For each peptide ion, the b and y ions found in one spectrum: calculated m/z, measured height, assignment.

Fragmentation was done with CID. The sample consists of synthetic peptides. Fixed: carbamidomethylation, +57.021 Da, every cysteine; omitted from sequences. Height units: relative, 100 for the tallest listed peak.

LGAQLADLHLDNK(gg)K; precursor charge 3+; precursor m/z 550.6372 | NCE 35
(171.113 5) "b2"
(242.150 5) "b3"
(366.206 1) "y5^2+"
(370.208 10) "b4"
(389.251 1) "y2"
(434.735 10) "y6^2+"
(460.253 4) "b9^2+"
(483.293 12) "b5"
(491.277 60) "y7^2+"
(503.294 5) "y3"
(516.795 2) "b10^2+"
(574.309 1) "b11^2+"
(584.309 55) "y9^2+"
(618.321 6) "y4"
(640.852 58) "y10^2+"
(669.357 18) "b7"
(704.881 25) "y11^2+"
(731.405 10) "y5"
(740.399 31) "y12^2+"
(752.399 2) "b13^2+"
(768.910 100) "y13^2+"
(782.441 1) "b8"
(868.464 2) "y6"

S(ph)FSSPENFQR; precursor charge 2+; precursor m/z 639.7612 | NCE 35
(303.178 8) "y2"
(315.074 41) "b2"
(395.696 6) "y6^2+"
(402.106 12) "b3"
(439.212 4) "y7^2+"
(450.246 11) "y3"
(482.728 5) "y8^2+"
(489.138 15) "b4"
(556.262 2) "y9^2+"
(564.289 23) "y4"
(586.191 3) "b5"
(693.331 3) "y5"
(715.233 4) "b6"
(790.384 100) "y6"
(829.276 4) "b7"
(877.416 44) "y7"
(964.448 19) "y8"
(976.345 3) "b8"
(1104.403 3) "b9"

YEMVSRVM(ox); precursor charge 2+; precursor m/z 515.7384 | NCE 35
(166.053 4) "y1"
(265.122 42) "y2"
(293.113 69) "b2"
(369.685 5) "y6^2+"
(421.223 9) "y3"
(424.154 27) "b3"
(433.215 2) "b7^2+"
(434.207 1) "y7^2+"
(508.255 48) "y4"
(523.222 3) "b4"
(607.323 38) "y5"
(610.254 4) "b5"
(738.364 100) "y6"
(766.355 11) "b6"
(865.424 13) "b7"
(867.406 3) "y7"

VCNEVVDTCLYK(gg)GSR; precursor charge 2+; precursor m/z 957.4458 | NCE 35
(319.172 17) "y3"
(374.149 3) "b3"
(503.192 24) "b4"
(549.772 1) "y8^2+"
(561.310 28) "y4"
(602.260 26) "b5"
(701.329 20) "b6"
(706.354 2) "y11^2+"
(724.374 30) "y5"
(770.875 3) "y12^2+"
(798.363 1) "b12^2+"
(816.356 12) "b7"
(826.874 2) "b13^2+"
(827.896 21) "y13^2+"
(837.458 17) "y6"
(907.912 7) "y14^2+"
(917.403 11) "b8"
(997.488 30) "y7"
(1077.434 4) "b9"
(1098.536 46) "y8"
(1190.518 5) "b10"
(1213.563 100) "y9"
(1312.631 86) "y10"
(1353.581 11) "b11"
(1411.700 26) "y11"
(1540.742 4) "y12"
(1595.719 15) "b12"
(1652.741 4) "b13"
(1654.785 6) "y13"
(1739.773 2) "b14"

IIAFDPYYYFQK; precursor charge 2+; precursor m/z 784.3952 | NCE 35
(227.175 4) "b2"
(298.213 16) "b3"
(422.240 8) "y3"
(445.281 8) "b4"
(456.219 2) "y6^2+"
(504.745 9) "y7^2+"
(560.308 31) "b5"
(562.258 6) "y8^2+"
(585.303 15) "y4"
(635.793 4) "y9^2+"
(657.361 3) "b6"
(671.311 29) "y10^2+"
(727.853 11) "y11^2+"
(748.366 20) "y5"
(820.424 6) "b7"
(911.430 5) "y6"
(983.487 16) "b8"
(1008.483 100) "y7"
(1123.510 61) "y8"
(1146.551 10) "b9"
(1270.578 36) "y9"
(1293.619 5) "b10"
(1341.615 81) "y10"
(1421.678 5) "b11"

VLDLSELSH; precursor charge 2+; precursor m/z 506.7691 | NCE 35
(213.160 23) "b2"
(243.109 3) "y2"
(328.187 18) "b3"
(356.193 4) "y3"
(400.693 2) "y7^2+"
(441.271 12) "b4"
(457.235 6) "y8^2+"
(485.235 17) "y4"
(528.303 4) "b5"
(572.267 34) "y5"
(657.345 3) "b6"
(685.352 17) "y6"
(770.429 4) "b7"
(800.378 100) "y7"
(913.463 5) "y8"

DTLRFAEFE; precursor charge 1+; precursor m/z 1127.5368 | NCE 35
(486.267 5) "b4"
(633.336 2) "b5"
(704.373 3) "b6"
(798.378 4) "y6"
(833.415 29) "b7"
(911.462 4) "y7"
(980.484 19) "b8"
(1012.510 100) "y8"

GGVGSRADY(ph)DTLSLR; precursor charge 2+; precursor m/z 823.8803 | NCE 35
(271.140 2) "b4"
(288.203 7) "y2"
(350.672 1) "b8^2+"
(358.172 5) "b5"
(375.235 16) "y3"
(472.187 4) "b9^2+"
(474.215 4) "y7^2+"
(488.319 10) "y4"
(514.273 22) "b6"
(529.701 6) "b10^2+"
(531.729 5) "y8^2+"
(567.247 1) "y9^2+"
(580.224 5) "b11^2+"
(585.310 10) "b7"
(589.367 97) "y5"
(636.766 7) "b12^2+"
(645.298 15) "y10^2+"
(680.282 9) "b13^2+"
(688.814 11) "y11^2+"
(700.337 97) "b8"
(704.394 10) "y6"
(717.325 35) "y12^2+"
(736.825 5) "b14^2+"
(766.859 41) "y13^2+"
(795.370 30) "y14^2+"
(943.367 4) "b9"
(947.423 57) "y7"
(1058.394 100) "b10"
(1062.450 15) "y8"
(1133.487 28) "y9"
(1159.442 9) "b11"
(1272.526 13) "b12"
(1289.589 6) "y10"
(1359.558 7) "b13"
(1376.621 8) "y11"
(1433.642 1) "y12"
(1472.642 7) "b14"

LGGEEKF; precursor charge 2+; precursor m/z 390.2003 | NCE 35
(166.086 22) "y1"
(171.113 35) "b2"
(228.134 5) "b3"
(294.181 8) "y2"
(305.148 2) "y5^2+"
(307.661 3) "b6^2+"
(333.658 2) "y6^2+"
(357.177 12) "b4"
(423.224 22) "y3"
(486.219 7) "b5"
(552.266 4) "y4"
(609.288 91) "y5"
(614.314 25) "b6"
(666.309 100) "y6"